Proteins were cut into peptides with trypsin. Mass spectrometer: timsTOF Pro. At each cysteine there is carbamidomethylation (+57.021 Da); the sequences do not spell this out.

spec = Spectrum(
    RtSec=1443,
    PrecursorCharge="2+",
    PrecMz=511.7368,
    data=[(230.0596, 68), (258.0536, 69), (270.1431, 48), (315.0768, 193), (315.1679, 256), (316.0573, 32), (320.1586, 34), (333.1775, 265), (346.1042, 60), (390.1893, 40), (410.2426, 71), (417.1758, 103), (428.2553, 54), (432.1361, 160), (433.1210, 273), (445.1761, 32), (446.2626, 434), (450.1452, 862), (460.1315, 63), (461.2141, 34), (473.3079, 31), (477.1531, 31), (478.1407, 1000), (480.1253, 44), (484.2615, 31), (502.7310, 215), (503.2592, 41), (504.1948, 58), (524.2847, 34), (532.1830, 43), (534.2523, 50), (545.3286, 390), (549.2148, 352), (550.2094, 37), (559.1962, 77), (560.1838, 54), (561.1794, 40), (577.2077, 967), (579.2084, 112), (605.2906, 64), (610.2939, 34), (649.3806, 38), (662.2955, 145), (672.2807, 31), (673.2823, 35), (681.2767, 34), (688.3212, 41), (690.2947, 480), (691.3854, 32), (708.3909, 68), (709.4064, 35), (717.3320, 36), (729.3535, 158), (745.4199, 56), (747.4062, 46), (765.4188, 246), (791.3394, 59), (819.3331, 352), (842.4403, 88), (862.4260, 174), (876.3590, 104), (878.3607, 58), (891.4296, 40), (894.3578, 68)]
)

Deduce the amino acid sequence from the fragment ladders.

The precursor's neutral mass is 1021.459 Da, given m/z 511.7368 and charge 2+.

y series (read from the C-terminus; start 19.018, water plus a proton):
y 333.1775: +314.1597 = possibly K + W (order not shown)
y 446.2626: +113.0851 = L/I
y 545.3286: +99.0660 = V
y 708.3909: +163.0623 = Y
y 765.4188: +57.0279 = G
y 862.4260: +97.0072 = D(-18.01)
What is left from the last y ion to MH+: 160.04 = C(+57.02)

b series, N-terminal end first, starting from the mass of a proton (1.007):
b 258.0536: +257.0463 = unidentified residues
b 315.0768: +57.0232 = G
b 478.1407: +163.0639 = Y
b 577.2077: +99.0670 = V
b 690.2947: +113.0870 = L/I
b 819.3331: +129.0384 = E
b 876.3590: +57.0259 = G
Last b ion to MH+ minus water: 128.10 = K

The sequence assigned to this spectrum is CD[Dehydrated]GYVLEGK, and its computed mass is 1021.454 Da. Note that the steps do not separate L from I.

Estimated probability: 0.90
What each peak is:
230.06: a2
258.05: b2
315.08: b3
315.17: y3-H2O
320.16: GYV internal
333.18: y3
417.18: D[Dehydrated]GYV internal
428.26: y4-H2O
446.26: y4
450.15: a4
460.13: b4-H2O
478.14: b4
502.73: p-H2O++
545.33: y5
549.21: a5
559.20: b5-H2O
577.21: b5
662.30: a6
672.28: b6-H2O
690.29: b6
708.39: y6
747.41: y7-H2O
765.42: y7
791.34: a7
819.33: b7
862.43: y8
876.36: b8